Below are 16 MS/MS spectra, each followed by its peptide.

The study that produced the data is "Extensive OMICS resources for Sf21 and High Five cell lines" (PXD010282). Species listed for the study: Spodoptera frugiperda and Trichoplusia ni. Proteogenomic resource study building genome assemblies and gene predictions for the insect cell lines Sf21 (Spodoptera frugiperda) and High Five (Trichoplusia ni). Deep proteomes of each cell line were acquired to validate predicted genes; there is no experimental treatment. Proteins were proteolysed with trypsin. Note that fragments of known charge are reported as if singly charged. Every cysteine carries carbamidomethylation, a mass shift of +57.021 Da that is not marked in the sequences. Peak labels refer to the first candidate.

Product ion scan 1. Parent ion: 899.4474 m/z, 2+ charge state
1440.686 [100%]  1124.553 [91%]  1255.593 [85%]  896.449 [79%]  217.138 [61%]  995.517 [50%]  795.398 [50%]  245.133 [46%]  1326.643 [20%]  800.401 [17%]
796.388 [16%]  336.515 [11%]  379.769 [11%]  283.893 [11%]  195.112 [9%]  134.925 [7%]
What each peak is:
mz,ion
795.398,y7
896.449,y8 +T
995.517,y9 +V
1124.553,y10 +E
1255.593,y11 +M
1326.643,y12 +A
1440.686,y13 +N
245.133,b2 +ML
217.138,a2
Top hit: MLINAMEVTGIEGTYR
Confidence: high, 99%
Runners-up: none
Calculated monoisotopic mass: 1796.8801 Da | Bonds covered: 8 of 15 | Observed mass: 1796.880 Da | Order not shown by the fragments: M1-L2, G10-R16

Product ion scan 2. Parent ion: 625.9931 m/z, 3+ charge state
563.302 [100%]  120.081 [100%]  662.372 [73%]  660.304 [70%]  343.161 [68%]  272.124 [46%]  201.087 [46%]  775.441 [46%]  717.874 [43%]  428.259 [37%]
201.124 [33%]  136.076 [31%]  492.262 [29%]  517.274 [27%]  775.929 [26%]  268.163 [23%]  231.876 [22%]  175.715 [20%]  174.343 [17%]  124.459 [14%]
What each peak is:
mz,ion
492.262,y4
563.302,y5 +A
662.372,y6 +V
775.441,y7 +L
717.874,y13 2+
201.087,b2 +AE
272.124,b3 +A
343.161,b4 +A
428.259,y4-CH4SO
660.304,int. PGLNYD
136.076,Imm-Y
Top hit: AEAAVPGLNYDLVAGIM[Oxidation]R
Confidence: fairly high, 90%
Runners-up: none
Calculated monoisotopic mass: 1874.9560 Da | Bonds covered: 8 of 17 | Observed mass: 1874.957 Da | Order not shown by the fragments: A1-E2, P6-D11, G15-R18

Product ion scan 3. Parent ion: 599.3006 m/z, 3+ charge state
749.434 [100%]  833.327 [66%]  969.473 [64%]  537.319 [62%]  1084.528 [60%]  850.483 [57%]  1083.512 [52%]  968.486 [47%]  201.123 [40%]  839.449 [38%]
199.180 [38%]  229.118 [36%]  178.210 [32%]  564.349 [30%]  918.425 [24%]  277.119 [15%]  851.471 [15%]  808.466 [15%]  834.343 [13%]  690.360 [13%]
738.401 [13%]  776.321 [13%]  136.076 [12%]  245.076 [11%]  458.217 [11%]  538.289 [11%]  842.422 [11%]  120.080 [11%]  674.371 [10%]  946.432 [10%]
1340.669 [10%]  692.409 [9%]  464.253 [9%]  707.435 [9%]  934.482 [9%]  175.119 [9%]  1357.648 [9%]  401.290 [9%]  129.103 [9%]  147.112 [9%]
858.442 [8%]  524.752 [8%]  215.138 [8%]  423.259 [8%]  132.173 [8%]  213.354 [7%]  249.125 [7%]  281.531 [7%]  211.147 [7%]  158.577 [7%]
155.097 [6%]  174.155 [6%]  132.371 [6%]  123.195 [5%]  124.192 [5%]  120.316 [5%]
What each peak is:
mz,ion
175.119,y1 +R
401.290,y3 +LL
564.349,y4 +Y
692.409,y5 +Q
749.434,y6 +G
850.483,y7 +T
458.217,b3 +RWD
776.321,b6 +CGT
833.327,b7 +G
946.432,b8 +L
918.425,a8
136.076,Imm-Y
Top hit: RWDCGTGLTGQYLLR
Confidence: high, 99%
Runners-up: none
Calculated monoisotopic mass: 1794.8835 Da | Bonds covered: 9 of 14 | Protein: GTP-binding protein 1 (LOC113504522, A0A7E5WPH0) | Observed mass: 1794.880 Da | Order not shown by the fragments: R1-D3, C4-T6

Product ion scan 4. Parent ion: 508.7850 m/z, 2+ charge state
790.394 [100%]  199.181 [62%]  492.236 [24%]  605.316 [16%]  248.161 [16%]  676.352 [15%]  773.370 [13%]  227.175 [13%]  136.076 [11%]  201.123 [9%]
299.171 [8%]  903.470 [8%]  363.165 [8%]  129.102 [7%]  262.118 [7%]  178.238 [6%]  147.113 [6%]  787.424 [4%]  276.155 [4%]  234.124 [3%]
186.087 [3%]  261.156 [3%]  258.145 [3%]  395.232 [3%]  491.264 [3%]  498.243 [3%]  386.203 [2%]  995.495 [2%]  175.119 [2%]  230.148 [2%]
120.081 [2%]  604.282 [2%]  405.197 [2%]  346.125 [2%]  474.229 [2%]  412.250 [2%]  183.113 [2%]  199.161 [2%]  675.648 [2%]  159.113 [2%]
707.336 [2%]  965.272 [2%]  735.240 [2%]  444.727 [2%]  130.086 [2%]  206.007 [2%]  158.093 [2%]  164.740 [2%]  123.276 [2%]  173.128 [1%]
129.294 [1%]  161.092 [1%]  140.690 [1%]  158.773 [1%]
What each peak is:
mz,ion
147.113,y1 +K
276.155,y2 +E
405.197,y3 +E
492.236,y4 +S
605.316,y5 +L
676.352,y6 +A
790.394,y7 +N
903.470,y8 +I
227.175,b2 +LI
412.250,b4 +NA
129.102,y1-H2O
130.086,y1-NH3
258.145,y2-H2O
773.370,y7-NH3
395.232,b4-NH3
199.181,a2
158.093,int. NA-CO
173.128,int. LS-CO
183.113,int. LS-H2O
186.087,int. NA
201.123,int. LS
299.171,int. INA
346.125,int. SEE
386.203,int. NALS
Top hit: LINALSEEK
Confidence: high, 99%
Runners-up: none
Calculated monoisotopic mass: 1015.5550 Da | Bonds covered: 8 of 8 | Protein: Uncharacterized protein LOC113505317 isoform X1 (LOC113505317, A0A7E5WSF9) | Observed mass: 1015.555 Da | Order not shown by the fragments: none

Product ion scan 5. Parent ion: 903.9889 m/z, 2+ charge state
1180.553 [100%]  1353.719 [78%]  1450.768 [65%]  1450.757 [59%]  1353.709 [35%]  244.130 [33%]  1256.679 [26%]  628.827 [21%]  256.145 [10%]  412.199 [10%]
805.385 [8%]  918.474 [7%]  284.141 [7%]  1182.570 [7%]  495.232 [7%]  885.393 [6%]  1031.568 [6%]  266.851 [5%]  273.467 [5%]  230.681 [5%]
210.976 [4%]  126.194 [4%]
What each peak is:
mz,ion
805.385,y7
918.474,y8 +L
1031.568,y9 +L
1256.679,y11 +PQ
628.827,y11 2+
1353.709,y12 +P
1450.768,y13 +P
244.130,b3 +SGV
Top hit: SGVLPPPQLLSAQNETR
Confidence: fairly high, 90%
Runners-up: none
Calculated monoisotopic mass: 1805.9636 Da | Bonds covered: 7 of 16 | Protein: Rho guanine nucleotide exchange factor 28 (LOC113495890, A0A7E5VQY6) | Observed mass: 1805.963 Da | Order not shown by the fragments: S1-V3, P7-Q8, S11-R17

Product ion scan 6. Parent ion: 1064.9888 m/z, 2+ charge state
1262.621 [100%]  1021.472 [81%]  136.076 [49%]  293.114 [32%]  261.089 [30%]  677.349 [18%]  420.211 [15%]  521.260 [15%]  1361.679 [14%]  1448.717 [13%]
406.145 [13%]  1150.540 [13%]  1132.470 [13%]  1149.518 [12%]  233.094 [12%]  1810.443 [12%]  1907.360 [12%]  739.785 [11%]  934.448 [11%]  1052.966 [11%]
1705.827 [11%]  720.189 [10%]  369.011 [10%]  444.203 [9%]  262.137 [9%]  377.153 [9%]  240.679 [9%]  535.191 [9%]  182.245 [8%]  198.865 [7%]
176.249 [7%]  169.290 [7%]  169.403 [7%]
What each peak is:
mz,ion
262.137,y2 +DK
420.211,y4 +SA
521.260,y5 +T
677.349,y7 +GV
934.448,y9 +EQ
1021.472,y10 +S
1149.518,y11 +Q
1262.621,y12 +L
1361.679,y13 +V
1448.717,y14 +S
1705.827,y16 +EQ
261.089,b2 +EM
406.145,b3-H2O
535.191,b4-H2O
233.094,a2
293.114,int. YE
136.076,Imm-Y
Top hit: EMYEQSVLQSEQGVTSADK
Confidence: high, 99%
Runners-up: none
Calculated monoisotopic mass: 2127.9630 Da | Bonds covered: 12 of 18 | Observed mass: 2127.963 Da | Order not shown by the fragments: E1-M2, E4-Q5, E11-Q12, G13-V14, S16-A17, D18-K19

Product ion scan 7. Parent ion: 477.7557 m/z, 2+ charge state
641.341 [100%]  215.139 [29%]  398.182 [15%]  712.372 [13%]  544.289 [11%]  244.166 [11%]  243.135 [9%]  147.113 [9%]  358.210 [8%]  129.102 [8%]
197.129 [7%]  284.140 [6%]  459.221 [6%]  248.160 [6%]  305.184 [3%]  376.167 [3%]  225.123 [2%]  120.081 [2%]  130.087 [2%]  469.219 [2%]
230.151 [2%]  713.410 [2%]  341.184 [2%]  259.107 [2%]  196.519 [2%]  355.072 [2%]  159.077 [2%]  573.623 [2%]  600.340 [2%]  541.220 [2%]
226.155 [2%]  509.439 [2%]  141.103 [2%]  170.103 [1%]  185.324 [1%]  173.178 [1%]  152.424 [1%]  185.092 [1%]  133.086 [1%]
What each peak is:
mz,ion
147.113,y1 +K
244.166,y2 +P
358.210,y3 +N
544.289,y4 +W
641.341,y5 +P
712.372,y6 +A
243.135,b2 +EL
129.102,y1-H2O
130.087,y1-NH3
226.155,y2-H2O
341.184,y3-NH3
225.123,b2-H2O
215.139,a2
284.140,int. PW
398.182,int. PWN
469.219,int. APWN
Top hit: ELAPWNPK
Confidence: high, 99%
Runners-up: none
Calculated monoisotopic mass: 953.4971 Da | Bonds covered: 6 of 7 | Protein: Protein real-time isoform X1 (LOC113501823, A0A7E5WE08) | Observed mass: 953.497 Da | Order not shown by the fragments: E1-L2

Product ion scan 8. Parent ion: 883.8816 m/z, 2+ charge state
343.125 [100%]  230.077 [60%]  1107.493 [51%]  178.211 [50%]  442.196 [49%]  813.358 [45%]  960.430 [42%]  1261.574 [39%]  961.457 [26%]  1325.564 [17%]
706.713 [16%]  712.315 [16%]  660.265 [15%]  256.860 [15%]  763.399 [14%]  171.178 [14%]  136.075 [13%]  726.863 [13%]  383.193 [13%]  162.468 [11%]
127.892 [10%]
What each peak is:
mz,ion
712.315,y6
813.358,y7 +T
960.430,y8 +F
1107.493,y9 +F
1325.564,y11 +AM[Oxidation]
343.125,b3 +[Acetyl]-AND
442.196,b4 +V
660.265,b6 +AM[Oxidation]
1261.574,y11-CH4SO
230.077,int. ND
136.075,Imm-Y
Top hit: [Acetyl]-ANDVAM[Oxidation]FFTGEESYK
Confidence: fairly high, 90%
Runners-up: none
Calculated monoisotopic mass: 1765.7505 Da | Bonds covered: 6 of 14 | Protein: Methyltransferase-like 26 isoform X1 (LOC113496628, A0A7E5VU93) | Observed mass: 1765.749 Da | Order not shown by the fragments: A1-D3, A5-M6, G10-K15

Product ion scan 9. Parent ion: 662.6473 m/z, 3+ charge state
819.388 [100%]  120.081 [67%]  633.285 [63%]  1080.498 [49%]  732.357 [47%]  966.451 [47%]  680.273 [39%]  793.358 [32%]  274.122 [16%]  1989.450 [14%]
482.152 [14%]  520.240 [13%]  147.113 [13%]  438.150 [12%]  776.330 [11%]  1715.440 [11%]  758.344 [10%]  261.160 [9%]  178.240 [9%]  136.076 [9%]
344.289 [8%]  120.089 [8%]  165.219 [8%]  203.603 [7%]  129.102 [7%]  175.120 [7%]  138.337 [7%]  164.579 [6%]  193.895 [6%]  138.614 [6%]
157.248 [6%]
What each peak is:
mz,ion
147.113,y1 +K
633.285,y5
732.357,y6 +V
819.388,y7 +S
966.451,y8 +F
1080.498,y9 +N
274.122,b2 +IC
680.273,b5 +NYE
793.358,b6 +L
129.102,y1-H2O
776.330,b6-NH3
520.240,int. NYEL
120.081,Imm-F
136.076,Imm-Y
Top hit: ICNYELLNFSVNENEK
Confidence: high, 99%
Runners-up: none
Calculated monoisotopic mass: 1984.9200 Da | Bonds covered: 9 of 15 | Protein: Uncharacterized protein LOC113505476 (LOC113505476, A0A7E5WT75) | Observed mass: 1984.920 Da | Order not shown by the fragments: I1-C2, N3-E5, N12-E15

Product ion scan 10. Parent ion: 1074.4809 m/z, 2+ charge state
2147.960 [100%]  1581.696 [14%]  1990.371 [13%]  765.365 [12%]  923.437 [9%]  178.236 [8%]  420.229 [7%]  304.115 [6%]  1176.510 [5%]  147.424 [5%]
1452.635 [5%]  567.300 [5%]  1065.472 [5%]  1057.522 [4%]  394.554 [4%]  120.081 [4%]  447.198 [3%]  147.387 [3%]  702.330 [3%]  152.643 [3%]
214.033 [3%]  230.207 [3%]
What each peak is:
mz,ion
420.229,y3 +CLK
567.300,y4 +F
765.365,y12 2+
304.115,b3 +TSD
1176.510,b11
1452.635,b13 +FE
1581.696,b14 +E
1065.472,precursor-H2O 2+
2147.960,precursor
120.081,Imm-F
Top hit: TSDVTDTRGNEFEEFCLK
Confidence: fairly high, 90%
Runners-up: none
Calculated monoisotopic mass: 2146.9477 Da | Bonds covered: 6 of 17 | Observed mass: 2146.947 Da | Order not shown by the fragments: T1-D3, V4-D6, T7-E11, F12-E13, C16-K18

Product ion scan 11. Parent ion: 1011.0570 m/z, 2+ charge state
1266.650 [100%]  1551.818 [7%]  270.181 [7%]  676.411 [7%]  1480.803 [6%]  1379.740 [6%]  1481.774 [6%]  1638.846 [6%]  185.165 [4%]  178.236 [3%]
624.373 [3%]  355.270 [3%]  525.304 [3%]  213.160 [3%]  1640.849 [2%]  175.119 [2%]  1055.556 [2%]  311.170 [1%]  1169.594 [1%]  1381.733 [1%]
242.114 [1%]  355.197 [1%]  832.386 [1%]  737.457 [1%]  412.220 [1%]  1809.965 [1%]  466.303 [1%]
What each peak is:
mz,ion
175.119,y1 +R
676.411,y6
1055.556,y9 +YTD
1169.594,y10 +N
1266.650,y11 +P
1379.740,y12 +L
1551.818,y14 +AT
1638.846,y15 +S
213.160,b2 +LV
270.181,b3 +G
624.373,b7-H2O
737.457,b8-H2O
185.165,a2
Top hit: LVGLSATLPNYTDVAAFLR
Confidence: high, 99%
Runners-up: none
Calculated monoisotopic mass: 2020.0993 Da | Bonds covered: 10 of 18 | Observed mass: 2020.099 Da | Order not shown by the fragments: L1-V2, A6-T7, Y11-D13, V14-L18

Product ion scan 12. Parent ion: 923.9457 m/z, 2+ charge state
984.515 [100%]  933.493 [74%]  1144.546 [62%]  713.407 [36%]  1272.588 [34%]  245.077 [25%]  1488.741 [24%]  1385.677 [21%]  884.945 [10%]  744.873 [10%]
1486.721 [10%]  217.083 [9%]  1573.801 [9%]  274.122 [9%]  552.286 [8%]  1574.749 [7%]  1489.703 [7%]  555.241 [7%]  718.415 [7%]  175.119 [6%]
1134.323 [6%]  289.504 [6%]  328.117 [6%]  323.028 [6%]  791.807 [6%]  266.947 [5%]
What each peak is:
mz,ion
175.119,y1 +R
984.515,y9
1144.546,y10 +C
1272.588,y11 +Q
1385.677,y12 +L
274.122,b2 +LC
1486.721,b13
Top hit: LCSTLQCPGVQELADR
Confidence: fairly high, 90%
Runners-up: none
Calculated monoisotopic mass: 1845.8713 Da | Bonds covered: 7 of 15 | Observed mass: 1845.877 Da | Order not shown by the fragments: L1-C2, S3-T4, P8-L13, A14-D15

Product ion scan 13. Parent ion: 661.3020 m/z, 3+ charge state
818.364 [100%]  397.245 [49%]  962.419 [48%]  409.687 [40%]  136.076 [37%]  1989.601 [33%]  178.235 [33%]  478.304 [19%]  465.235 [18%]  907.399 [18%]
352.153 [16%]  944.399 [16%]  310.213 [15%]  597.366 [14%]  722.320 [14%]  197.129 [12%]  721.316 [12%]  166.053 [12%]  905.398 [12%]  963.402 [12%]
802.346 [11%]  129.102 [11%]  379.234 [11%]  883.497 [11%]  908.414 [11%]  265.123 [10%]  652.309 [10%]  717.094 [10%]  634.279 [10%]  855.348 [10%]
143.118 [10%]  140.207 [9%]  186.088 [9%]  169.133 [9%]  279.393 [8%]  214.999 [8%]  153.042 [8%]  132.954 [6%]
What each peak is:
mz,ion
634.279,y6
721.316,y7 +S
818.364,y8 +P
409.687,y8 2+
905.398,y9 +S
962.419,y10 +G
907.399,b8
129.102,y1-H2O
352.153,y7-H2O 2+
944.399,y10-H2O
143.118,a2
136.076,Imm-Y
Top hit: AVQCGVEYIGSPSGSNNDK
Confidence: fairly high, 90%
Runners-up: none
Calculated monoisotopic mass: 1980.8847 Da | Bonds covered: 6 of 18 | Protein: Bifunctional purine biosynthesis protein ATIC (LOC113500912, A0A7E5WBW0) | Observed mass: 1980.884 Da | Order not shown by the fragments: A1-Y8, G14-K19

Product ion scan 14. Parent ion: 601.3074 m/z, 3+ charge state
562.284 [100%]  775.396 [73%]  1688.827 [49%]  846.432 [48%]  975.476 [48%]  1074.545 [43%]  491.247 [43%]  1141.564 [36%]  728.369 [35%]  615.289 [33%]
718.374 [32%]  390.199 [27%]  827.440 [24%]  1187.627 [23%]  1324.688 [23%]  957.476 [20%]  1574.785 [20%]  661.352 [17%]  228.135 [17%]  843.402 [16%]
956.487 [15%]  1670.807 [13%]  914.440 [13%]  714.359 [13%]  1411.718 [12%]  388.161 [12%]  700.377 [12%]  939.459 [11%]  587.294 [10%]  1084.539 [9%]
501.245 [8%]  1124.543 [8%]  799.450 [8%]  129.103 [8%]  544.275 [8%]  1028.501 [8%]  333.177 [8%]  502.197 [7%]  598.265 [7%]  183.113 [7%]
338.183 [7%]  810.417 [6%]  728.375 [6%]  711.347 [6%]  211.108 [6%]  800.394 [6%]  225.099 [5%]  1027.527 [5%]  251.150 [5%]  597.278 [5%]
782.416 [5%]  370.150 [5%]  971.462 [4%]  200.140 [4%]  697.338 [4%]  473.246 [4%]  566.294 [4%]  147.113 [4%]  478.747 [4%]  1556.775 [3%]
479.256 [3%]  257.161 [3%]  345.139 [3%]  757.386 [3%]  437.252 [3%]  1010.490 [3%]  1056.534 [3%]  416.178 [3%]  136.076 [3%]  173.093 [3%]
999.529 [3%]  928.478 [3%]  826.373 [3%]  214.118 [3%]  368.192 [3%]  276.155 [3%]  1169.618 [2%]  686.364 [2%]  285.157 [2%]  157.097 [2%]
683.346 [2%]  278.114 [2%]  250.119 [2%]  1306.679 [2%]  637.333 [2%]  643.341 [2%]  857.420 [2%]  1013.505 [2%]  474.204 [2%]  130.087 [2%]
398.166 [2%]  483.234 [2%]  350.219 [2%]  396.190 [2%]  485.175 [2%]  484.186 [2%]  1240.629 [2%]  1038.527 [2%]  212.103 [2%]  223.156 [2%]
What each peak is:
mz,ion
147.113,y1 +K
276.155,y2 +E
333.177,y3 +G
390.199,y4 +G
491.247,y5 +T
562.284,y6 +A
661.352,y7 +V
718.374,y8 +G
775.396,y9 +G
846.432,y10 +A
975.476,y11 +E
1074.545,y12 +V
1187.627,y13 +L
1324.688,y14 +H
1411.718,y15 +S
1574.785,y16 +Y
1688.827,y17 +N
228.135,b2 +IN
615.289,b5 +YSH
728.375,b6 +L
827.440,b7 +V
956.487,b8 +E
478.747,b8 2+
1027.527,b9 +A
1084.539,b10 +G
1141.564,b11 +G
1240.629,b12 +V
129.103,y1-H2O
130.087,y1-NH3
544.275,y6-H2O
643.341,y7-H2O
757.386,y9-H2O
1056.534,y12-H2O
1169.618,y13-H2O
1306.679,y14-H2O
1556.775,y16-H2O
1670.807,y17-H2O
211.108,b2-NH3
597.278,b5-H2O
598.265,b5-NH3
711.347,b6-NH3
810.417,b7-NH3
939.459,b8-NH3
1010.490,b9-NH3
1124.543,b11-NH3
200.140,a2
587.294,a5
700.377,a6
799.450,a7
999.529,a9
157.097,int. GV
173.093,int. AT
214.118,int. GGV
223.156,int. HL-CO
225.099,int. SH
250.119,int. NY-CO
251.150,int. HL
278.114,int. NY
285.157,int. AGGV
338.183,int. SHL
345.139,int. TGGE
350.219,int. HLV
370.150,int. YSH-H2O
388.161,int. YSH
437.252,int. SHLV
501.245,int. YSHL
136.076,Imm-Y
Top hit: INYSHLVEAGGVATGGEK
Confidence: high, 99%
Runners-up: none
Calculated monoisotopic mass: 1800.9006 Da | Bonds covered: 17 of 17 | Protein: Maternal protein pumilio isoform X1 (LOC113492886, A0A7E5VDP0) | Observed mass: 1800.900 Da | Order not shown by the fragments: none

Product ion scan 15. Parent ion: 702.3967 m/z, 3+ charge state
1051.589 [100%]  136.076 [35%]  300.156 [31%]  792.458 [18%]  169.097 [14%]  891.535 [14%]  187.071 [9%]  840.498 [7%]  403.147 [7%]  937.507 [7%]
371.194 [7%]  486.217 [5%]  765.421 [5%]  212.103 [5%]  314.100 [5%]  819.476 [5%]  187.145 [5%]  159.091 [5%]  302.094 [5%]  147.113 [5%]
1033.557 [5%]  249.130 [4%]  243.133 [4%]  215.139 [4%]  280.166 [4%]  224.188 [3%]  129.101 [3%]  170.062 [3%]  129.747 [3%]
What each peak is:
mz,ion
147.113,y1 +K
840.498,y7
1051.589,y9 +PN
169.097,b2 +AP
792.458,b8
891.535,b9 +V
129.101,y1-H2O
937.507,y8-NH3
187.145,int. LT-CO
212.103,int. PN
215.139,int. LT
136.076,Imm-Y
Top hit: APLPSIVNVYPNLTQTHLK
Confidence: fairly high, 90%
Runners-up: none
Calculated monoisotopic mass: 2104.1681 Da | Bonds covered: 6 of 18 | Observed mass: 2104.168 Da | Order not shown by the fragments: A1-P2, L3-N8, P11-N12, L13-L18

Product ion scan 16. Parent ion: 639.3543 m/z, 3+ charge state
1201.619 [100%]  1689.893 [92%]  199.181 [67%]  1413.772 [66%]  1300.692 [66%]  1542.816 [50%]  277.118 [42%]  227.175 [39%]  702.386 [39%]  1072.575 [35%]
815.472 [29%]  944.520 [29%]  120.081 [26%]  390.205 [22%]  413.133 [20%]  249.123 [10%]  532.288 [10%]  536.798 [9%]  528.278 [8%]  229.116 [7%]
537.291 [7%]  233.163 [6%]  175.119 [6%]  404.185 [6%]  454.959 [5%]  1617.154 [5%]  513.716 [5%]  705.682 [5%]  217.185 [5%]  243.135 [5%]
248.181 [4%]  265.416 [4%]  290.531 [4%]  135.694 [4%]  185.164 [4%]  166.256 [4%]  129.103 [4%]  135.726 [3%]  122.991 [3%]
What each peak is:
mz,ion
175.119,y1 +R
404.185,y3 +ND
532.288,y4 +K
702.386,y6 +GI
815.472,y7 +L
944.520,y8 +E
1072.575,y9 +Q
536.798,y9 2+
1201.619,y10 +E
1300.692,y11 +V
1413.772,y12 +L
1542.816,y13 +E
1689.893,y14 +F
227.175,b2 +IL
528.278,y9-NH3 2+
199.181,a2
229.116,int. VE
243.135,int. EL
249.123,int. FE-CO
277.118,int. FE
390.205,int. LFE
120.081,Imm-F
Top hit: ILFELVEQELGIKNDR
Confidence: high, 99%
Runners-up: none
Calculated monoisotopic mass: 1915.0415 Da | Bonds covered: 12 of 15 | Protein: L-dopachrome isomerase (LOC113494362, A0A7E5VJU8) | Observed mass: 1915.041 Da | Order not shown by the fragments: G11-I12, N14-D15